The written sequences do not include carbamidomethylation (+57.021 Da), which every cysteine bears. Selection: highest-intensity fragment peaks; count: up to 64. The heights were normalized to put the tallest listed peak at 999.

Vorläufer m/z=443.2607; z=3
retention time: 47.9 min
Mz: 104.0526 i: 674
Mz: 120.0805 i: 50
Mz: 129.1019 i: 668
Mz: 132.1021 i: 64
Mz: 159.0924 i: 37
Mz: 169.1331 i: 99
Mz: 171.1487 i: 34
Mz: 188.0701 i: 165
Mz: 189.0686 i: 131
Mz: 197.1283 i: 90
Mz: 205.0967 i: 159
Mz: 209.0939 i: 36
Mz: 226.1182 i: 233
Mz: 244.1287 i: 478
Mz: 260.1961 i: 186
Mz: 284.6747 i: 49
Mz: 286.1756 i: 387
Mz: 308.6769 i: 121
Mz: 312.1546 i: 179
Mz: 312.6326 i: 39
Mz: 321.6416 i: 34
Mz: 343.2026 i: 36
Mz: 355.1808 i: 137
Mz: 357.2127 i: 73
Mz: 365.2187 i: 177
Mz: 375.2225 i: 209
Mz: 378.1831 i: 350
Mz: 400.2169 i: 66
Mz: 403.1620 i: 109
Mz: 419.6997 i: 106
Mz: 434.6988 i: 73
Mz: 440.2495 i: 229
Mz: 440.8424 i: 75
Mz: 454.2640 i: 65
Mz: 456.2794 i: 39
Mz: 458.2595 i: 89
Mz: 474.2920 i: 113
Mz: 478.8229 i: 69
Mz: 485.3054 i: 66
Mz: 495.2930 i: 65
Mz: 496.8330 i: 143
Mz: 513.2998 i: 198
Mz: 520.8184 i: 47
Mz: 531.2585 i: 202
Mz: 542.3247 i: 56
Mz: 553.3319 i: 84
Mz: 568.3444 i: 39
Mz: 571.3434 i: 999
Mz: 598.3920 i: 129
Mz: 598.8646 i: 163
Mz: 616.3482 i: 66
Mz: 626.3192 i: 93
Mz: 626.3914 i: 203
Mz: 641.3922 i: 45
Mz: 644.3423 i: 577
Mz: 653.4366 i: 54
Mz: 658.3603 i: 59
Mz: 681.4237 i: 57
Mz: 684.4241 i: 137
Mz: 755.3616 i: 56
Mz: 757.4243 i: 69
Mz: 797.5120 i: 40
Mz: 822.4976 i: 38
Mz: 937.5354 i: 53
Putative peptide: MGVDKIIPVDKL
Probability: 99%
Mods: none
Chemical formula: C60H106N14O17S
Calculated monoisotopic mass: 1326.7581 Da
Intensity explained: 57%
From protein: Microtubule-associated protein RP/EB family member 1 (MAPRE1, Q15691)
Organism: Homo sapiens
Observed mass: 1326.760 Da
Residues the ladder does not order: none
Peaks accounted for: [(104.0526, "Imm-M"), (132.1021, "y_1"), (169.1331, "internal-PV-CO"), (189.0686, "b_2"), (197.1283, "internal-PV"), (244.1287, "internal-DK"), (260.1961, "y_2"), (286.1756, "y_5++"), (312.1546, "internal-PVD"), (357.2127, "y_3-H2O"), (375.2225, "y_3"), (400.2169, "internal-GVDK"), (403.1620, "b_4"), (440.2495, "internal-PVDK"), (456.2794, "y_4-H2O"), (474.2920, "y_4"), (520.8184, "y_9++"), (531.2585, "b_5"), (553.3319, "y_5-H2O"), (571.3434, "y_5"), (598.8646, "y_11++"), (616.3482, "a_6"), (644.3423, "b_6"), (684.4241, "y_6"), (757.4243, "b_7"), (797.5120, "y_7")]

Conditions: organism=Homo sapiens. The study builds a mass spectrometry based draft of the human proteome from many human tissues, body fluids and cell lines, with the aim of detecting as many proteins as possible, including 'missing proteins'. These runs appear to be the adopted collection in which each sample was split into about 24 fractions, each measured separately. Fragmentation used: HCD.